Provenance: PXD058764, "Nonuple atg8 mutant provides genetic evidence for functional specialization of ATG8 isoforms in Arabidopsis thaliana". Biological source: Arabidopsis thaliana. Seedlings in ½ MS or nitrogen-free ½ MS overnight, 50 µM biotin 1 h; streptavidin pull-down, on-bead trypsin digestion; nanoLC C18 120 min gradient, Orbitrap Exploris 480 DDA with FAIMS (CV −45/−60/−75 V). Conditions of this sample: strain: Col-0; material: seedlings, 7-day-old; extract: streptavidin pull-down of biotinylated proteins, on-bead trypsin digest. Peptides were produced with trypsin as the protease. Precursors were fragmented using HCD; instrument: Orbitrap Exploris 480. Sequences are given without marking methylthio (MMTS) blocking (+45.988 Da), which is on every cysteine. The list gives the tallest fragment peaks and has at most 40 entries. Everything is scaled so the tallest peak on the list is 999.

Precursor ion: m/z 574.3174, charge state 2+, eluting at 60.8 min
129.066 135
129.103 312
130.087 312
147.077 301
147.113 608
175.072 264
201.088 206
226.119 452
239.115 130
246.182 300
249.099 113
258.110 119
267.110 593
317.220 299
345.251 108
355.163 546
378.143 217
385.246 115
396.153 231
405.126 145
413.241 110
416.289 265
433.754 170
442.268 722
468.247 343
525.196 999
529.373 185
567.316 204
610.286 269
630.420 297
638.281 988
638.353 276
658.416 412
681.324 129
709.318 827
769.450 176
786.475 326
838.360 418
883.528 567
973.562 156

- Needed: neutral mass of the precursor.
  M = (m/z − 1.00728) × 2 = 1146.620 Da.

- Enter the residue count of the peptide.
  11 residues long.

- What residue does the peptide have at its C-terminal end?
  K (lysine).

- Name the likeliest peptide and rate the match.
  SSDDISVVVVK (probable)

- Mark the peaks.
  - y1-H2O, 129.103
- y1-NH3, 130.087
- a2, 147.077
- y1, 147.113
- b2, 175.072
- y2, 246.182
- y3, 345.251
- b4, 405.126
- y6, 630.420
- y9, 973.562

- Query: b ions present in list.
  b2 and b4.